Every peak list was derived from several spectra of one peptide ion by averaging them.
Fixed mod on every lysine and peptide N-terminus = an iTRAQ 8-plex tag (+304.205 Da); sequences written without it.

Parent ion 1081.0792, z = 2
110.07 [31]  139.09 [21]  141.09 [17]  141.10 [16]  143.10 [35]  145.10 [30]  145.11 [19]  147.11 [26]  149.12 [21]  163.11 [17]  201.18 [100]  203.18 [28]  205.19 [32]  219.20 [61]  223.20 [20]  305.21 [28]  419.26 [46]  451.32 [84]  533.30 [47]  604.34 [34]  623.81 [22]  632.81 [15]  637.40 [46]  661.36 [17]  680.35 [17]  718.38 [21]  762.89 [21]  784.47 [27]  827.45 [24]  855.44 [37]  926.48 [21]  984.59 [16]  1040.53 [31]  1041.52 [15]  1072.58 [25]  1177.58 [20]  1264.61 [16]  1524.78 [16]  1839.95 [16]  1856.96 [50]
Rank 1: NNAGGHANHSLFWK [99%]
PTMs: only the fixed ones; Backbone bonds with an ion: 13 of 13; Protein's organism: Escherichia coli; Residues whose order the peaks leave open: none
Peak labels:
451.32  y1
533.30  b2
637.40  y2
419.26  b1
855.44  b6
604.34  b3
1040.53  b8
110.07  imm(H)
305.21  cleaved tag
784.47  y3
827.45  a6
623.81  b10-H2O^2
762.89  b12^2
926.48  b7
718.38  b5
1177.58  b9
680.35  b11-H2O^2
661.36  b4
1524.78  b12
984.59  y5
1264.61  b10
632.81  b10^2
1041.52  b8 iso1

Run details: Derived from Escherichia coli. The method of fragmentation was HCD.